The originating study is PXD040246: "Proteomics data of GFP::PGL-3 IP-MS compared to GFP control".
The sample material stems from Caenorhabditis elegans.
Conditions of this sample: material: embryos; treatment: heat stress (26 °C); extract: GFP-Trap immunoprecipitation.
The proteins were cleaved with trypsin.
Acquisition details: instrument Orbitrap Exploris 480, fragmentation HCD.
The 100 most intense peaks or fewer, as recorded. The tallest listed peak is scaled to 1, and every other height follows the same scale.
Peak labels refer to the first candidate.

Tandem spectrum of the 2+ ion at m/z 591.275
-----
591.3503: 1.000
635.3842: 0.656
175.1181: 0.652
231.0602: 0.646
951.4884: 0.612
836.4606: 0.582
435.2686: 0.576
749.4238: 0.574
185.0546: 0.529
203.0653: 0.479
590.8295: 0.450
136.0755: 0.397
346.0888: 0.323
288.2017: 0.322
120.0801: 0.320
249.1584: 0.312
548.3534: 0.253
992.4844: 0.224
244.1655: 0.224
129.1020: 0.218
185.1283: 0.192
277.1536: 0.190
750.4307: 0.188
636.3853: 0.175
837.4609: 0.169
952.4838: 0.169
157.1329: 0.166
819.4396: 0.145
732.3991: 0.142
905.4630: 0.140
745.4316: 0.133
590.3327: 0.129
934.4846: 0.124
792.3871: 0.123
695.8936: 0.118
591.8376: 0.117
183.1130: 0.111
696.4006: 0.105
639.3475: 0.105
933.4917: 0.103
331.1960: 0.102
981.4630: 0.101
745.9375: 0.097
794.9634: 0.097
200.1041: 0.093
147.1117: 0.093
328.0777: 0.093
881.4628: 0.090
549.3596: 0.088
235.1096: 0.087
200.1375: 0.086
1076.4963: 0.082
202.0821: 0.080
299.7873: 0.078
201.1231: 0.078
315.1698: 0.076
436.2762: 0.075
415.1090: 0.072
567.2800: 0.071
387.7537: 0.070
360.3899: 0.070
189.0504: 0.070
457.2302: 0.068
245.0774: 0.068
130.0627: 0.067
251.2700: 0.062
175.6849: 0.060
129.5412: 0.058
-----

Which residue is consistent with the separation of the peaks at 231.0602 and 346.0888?
The spacing of 115.0286 matches aspartate (D), whose residue mass is 115.0269.

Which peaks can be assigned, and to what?
120.0801 → imm. F
175.1181 → y1
183.1130 → SL-H2O internal
201.1231 → SL internal
202.0821 → SN internal
203.0653 → a2
231.0602 → b2
288.2017 → y2
328.0777 → b3-H2O
346.0888 → b3
415.1090 → b4-H2O
435.2686 → y3
436.2762 → y3 isotope
548.3534 → y4
549.3596 → y4 isotope
635.3842 → y5
636.3853 → y5 isotope
732.3991 → y6-NH3
749.4238 → y6
750.4307 → y6 isotope
819.4396 → y7-NH3
836.4606 → y7
837.4609 → y7 isotope
951.4884 → y8
952.4838 → y8 isotope

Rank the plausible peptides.
1) DDDSNSLFIR 0.99

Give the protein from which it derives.
G-patch domain and KOW motifs-containing protein homolog 1 (gkow-1, Q21924), residues 246 to 255.